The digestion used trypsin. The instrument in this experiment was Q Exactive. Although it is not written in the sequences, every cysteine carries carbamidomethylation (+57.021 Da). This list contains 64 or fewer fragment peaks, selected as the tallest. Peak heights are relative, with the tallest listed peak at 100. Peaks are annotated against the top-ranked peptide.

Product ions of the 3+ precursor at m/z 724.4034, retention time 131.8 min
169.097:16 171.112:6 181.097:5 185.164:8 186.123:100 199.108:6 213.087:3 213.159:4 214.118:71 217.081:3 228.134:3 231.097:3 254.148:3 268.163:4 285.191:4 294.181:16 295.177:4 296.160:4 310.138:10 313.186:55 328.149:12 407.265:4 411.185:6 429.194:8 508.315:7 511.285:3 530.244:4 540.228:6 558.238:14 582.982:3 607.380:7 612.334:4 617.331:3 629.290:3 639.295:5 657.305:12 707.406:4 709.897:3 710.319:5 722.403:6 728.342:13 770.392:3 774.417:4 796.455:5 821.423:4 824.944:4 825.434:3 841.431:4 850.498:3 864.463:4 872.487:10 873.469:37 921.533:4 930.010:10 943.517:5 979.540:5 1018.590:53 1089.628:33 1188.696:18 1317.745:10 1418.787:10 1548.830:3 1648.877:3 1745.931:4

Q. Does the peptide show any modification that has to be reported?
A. No.

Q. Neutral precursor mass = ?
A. By the relation M = (m/z − 1.00728) × 3, M is 2170.188 Da.

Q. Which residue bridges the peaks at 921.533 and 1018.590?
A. Peak-to-peak difference 97.057; matches proline (P), residue mass 97.053.

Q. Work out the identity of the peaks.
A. {"294.181": "y2+ +FK", "407.265": "y3+ +L", "508.315": "y4+ +T", "607.380": "y5+ +V", "722.403": "y6+ +D", "850.498": "y7+ +K", "921.533": "y8+ +A", "1018.590": "y9+ +P", "1089.628": "y10+ +A", "1188.696": "y11+ +V", "1317.745": "y12+ +E", "1418.787": "y13+ +T", "709.897": "y13++", "774.417": "y14++ +E", "1648.877": "y15+ +T", "824.944": "y15++", "1745.931": "y16+ +P", "873.469": "y16++", "930.010": "y17++ +L", "979.540": "y18++ +V", "214.118": "b2+ +NV", "313.186": "b3+ +V", "864.463": "y16-H2O++", "295.177": "b3-H2O+", "296.160": "b3-NH3+", "186.123": "a2+", "285.191": "a3+", "169.097": "int. AP", "171.112": "int. VA", "181.097": "int. PT-H2O", "185.164": "int. VL-CO", "199.108": "int. PT", "213.087": "int. TE-H2O", "213.159": "int. VL", "231.097": "int. TE", "268.163": "int. VAP", "310.138": "int. PTE-H2O", "328.149": "int. PTE", "429.194": "int. PTET", "511.285": "int. PAKDV", "558.238": "int. PTETE", "612.334": "int. PAKDVT", "657.305": "int. PTETEV"}

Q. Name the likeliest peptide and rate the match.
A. {"NVVLPTETEVAPAKDVTLFK": "99%"}

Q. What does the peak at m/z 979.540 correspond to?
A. The ion y18++ gives the peak at m/z 979.540; it corresponds to the last 18 residues (VLPTETEVAPAKDVTLFK), charge 2+.

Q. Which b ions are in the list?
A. b2 and b3.

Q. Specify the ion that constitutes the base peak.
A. The ion a2+ gives the peak at m/z 186.123; it corresponds to the first 2 residues (NV), charge 1+, minus CO.